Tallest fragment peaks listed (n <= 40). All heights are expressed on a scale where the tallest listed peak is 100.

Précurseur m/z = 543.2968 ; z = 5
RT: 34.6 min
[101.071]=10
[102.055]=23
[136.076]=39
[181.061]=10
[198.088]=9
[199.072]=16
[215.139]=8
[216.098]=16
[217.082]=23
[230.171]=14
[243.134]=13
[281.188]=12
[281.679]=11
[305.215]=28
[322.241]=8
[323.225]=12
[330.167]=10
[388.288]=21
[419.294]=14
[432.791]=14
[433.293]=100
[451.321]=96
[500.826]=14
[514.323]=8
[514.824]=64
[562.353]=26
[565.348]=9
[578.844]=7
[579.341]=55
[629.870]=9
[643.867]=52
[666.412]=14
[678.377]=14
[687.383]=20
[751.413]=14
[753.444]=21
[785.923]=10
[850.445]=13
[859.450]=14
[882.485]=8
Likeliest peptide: [+304.2071]-QK[+304.2071]YEESQSELESSQK[+304.2071]
Probability: 99%
Precursor error: +1.5 ppm
Share of listed intensity explained: 83%
Cleavages seen: 11 of 14
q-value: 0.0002
Precursor neutral mass: 2711.448 Da
What each peak is: {"451.321": "y(1)", "666.412": "y(3)", "753.444": "y(4)", "882.485": "y(5)", "433.293": "b(2)^2", "514.824": "b(3)^2", "579.341": "b(4)^2", "643.867": "b(5)^2", "687.383": "b(6)^2", "751.413": "b(7)^2", "859.450": "b(9)^2", "562.353": "y(2)-NH3", "281.679": "y(2)-NH3^2", "678.377": "b(6)-H2O^2", "785.923": "b(8)-H2O^2", "850.445": "b(9)-H2O^2", "198.088": "int SQ-H2O", "199.072": "int ES-H2O", "215.139": "int EL-CO", "216.098": "int SQ", "217.082": "int ES", "243.134": "int EL", "330.167": "int SEL", "101.071": "Q immonium", "102.055": "E immonium", "136.076": "Y immonium", "305.215": "whole tag"}

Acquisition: The origin of the sample is Mus musculus. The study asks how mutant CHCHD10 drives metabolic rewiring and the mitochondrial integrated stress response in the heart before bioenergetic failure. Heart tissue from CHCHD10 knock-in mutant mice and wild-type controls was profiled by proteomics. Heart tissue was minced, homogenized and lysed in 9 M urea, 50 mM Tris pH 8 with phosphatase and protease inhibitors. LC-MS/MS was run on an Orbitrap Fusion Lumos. Sample conditions: material: heart. Proteolysis: trypsin. Spectra were acquired by HCD fragmentation; the instrument was Orbitrap Fusion Lumos.